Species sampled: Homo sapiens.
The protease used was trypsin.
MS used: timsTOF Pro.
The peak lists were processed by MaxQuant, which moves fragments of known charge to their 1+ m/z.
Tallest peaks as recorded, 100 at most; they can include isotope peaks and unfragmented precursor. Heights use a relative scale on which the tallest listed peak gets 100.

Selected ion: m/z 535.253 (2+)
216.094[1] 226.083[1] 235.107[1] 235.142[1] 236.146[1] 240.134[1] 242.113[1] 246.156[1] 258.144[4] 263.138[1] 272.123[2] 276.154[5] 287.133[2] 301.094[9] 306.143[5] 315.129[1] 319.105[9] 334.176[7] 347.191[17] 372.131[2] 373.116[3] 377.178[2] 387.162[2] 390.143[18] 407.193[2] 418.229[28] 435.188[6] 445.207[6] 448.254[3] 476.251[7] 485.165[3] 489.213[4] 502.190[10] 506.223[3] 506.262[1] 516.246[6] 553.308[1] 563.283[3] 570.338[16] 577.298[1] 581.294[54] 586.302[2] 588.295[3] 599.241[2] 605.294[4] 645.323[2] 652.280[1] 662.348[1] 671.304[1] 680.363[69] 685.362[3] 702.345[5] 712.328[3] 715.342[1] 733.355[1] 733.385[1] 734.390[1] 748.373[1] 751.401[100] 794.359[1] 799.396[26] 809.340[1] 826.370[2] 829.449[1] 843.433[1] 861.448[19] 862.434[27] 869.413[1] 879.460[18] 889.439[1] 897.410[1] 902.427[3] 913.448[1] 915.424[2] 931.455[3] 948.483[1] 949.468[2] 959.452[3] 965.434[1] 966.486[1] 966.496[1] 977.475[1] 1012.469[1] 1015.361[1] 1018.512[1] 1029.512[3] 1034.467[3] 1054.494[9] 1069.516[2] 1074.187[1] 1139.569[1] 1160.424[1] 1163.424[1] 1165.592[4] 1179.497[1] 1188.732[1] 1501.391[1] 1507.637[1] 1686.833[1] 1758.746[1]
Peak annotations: 276.15 -> y2 +EK | 347.19 -> y3 +A | 418.23 -> y4 +A | 581.29 -> y5 +Y | 680.36 -> y6 +V | 751.40 -> y7 +A | 879.46 -> y8 +Q | 966.49 -> y9 +S | 319.11 -> b3 +CSQ | 390.14 -> b4 +A | 489.21 -> b5 +V | 652.28 -> b6 +Y | 794.36 -> b8 +AA | 258.14 -> y2-H2O | 563.28 -> y5-H2O | 662.35 -> y6-H2O | 733.39 -> y7-H2O | 861.45 -> y8-H2O | 862.43 -> y8-NH3 | 948.48 -> y9-H2O | 949.47 -> y9-NH3 | 301.09 -> b3-H2O | 372.13 -> b4-H2O | 373.12 -> b4-NH3 | 235.11 -> internal YA | 263.14 -> internal VY | 272.12 -> internal AAE | 287.13 -> internal SQA | 306.14 -> internal YAA | 334.18 -> internal AVY | 435.19 -> internal YAAE
Hits: {"CSQAVYAAEK": "confident, 99%"}
Calculated mass: 1068.4910 Da | Explained intensity: 72% | Source protein: Cysteine and glycine-rich protein 1 (CSRP1, P21291) | Protein positions: 122-131 | Precursor neutral mass: 1068.491 Da